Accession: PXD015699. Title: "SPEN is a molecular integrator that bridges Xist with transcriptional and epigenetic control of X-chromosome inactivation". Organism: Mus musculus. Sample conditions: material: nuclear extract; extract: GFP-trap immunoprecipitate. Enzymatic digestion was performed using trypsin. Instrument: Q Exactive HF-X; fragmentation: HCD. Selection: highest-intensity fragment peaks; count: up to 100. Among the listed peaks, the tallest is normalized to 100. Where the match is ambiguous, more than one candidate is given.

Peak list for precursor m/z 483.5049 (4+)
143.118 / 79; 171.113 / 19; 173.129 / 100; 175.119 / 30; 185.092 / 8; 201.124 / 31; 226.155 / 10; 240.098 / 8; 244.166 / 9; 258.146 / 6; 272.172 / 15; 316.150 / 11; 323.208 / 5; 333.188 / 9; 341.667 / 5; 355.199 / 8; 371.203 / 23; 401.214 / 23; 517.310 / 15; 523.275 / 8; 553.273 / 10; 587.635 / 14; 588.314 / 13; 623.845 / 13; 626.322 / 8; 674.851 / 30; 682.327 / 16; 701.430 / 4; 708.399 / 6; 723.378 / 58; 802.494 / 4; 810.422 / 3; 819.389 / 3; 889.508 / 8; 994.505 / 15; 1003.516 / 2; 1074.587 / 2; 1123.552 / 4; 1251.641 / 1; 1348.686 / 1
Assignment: GLSLDPPKEPSKGSHPER
Estimated confidence: 0.99
Monoisotopic mass: 1929.9908 Da | Explained intensity: 78% | Backbone bonds with an ion: 11 of 17 | Source protein: Multivesicular body subunit 12A (Mvb12a, Q78HU3) | Position in protein: 166-183 | Protein's organism: Mus musculus | Measured neutral mass: 1929.990 Da | Residues whose order the peaks leave open: G1-L2, L4-D5, P10-S11, G13-H15, P16-E17
Peak identities:
ion	m/z
y1	175.119
y3	401.214
y6	682.327
y6++	341.667
y7	810.422
y9	994.505
y10	1123.552
y11	1251.641
y11++	626.322
y12	1348.686
y12++	674.851
y13++	723.378
y16+++	587.635
b2	171.113
b3	258.146
y10-H2O++	553.273
a2	143.118
int LS-CO	173.129
int PS	185.092
int LS	201.124
int PK	226.155
int SLD	316.150
int PPK	323.208
int PKE	355.199